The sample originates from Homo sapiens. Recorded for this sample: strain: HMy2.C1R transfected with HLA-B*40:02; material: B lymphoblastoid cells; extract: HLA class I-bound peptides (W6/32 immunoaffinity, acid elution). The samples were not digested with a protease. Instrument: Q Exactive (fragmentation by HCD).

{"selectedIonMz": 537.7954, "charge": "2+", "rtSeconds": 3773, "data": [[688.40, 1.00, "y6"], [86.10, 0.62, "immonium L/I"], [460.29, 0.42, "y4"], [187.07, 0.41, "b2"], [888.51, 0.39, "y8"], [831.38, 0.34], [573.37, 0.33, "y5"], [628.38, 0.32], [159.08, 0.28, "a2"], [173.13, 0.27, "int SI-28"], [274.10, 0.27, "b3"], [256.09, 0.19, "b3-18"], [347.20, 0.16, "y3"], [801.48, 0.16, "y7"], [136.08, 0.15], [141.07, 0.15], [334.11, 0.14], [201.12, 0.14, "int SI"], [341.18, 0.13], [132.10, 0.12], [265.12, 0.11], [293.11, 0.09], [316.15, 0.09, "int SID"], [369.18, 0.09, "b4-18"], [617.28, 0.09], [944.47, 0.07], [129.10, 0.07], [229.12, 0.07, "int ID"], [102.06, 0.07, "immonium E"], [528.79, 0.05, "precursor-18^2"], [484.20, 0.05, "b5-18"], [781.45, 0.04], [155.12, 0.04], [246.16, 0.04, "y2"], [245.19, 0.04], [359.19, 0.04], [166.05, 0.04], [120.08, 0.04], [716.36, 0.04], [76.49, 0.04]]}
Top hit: GESIDIITRA
Match probability: 99%
Elemental formula: C45H79N13O17 | Calculated mass: 1073.5717 Da | Precursor mass error: +4.2 ppm | Intensity explained: 71% | From protein: DNA damage-binding protein 1 (DDB1, Q16531) | Location: 95-104 | Taxon: Homo sapiens | Residues whose order the peaks leave open: G1-E2, R9-A10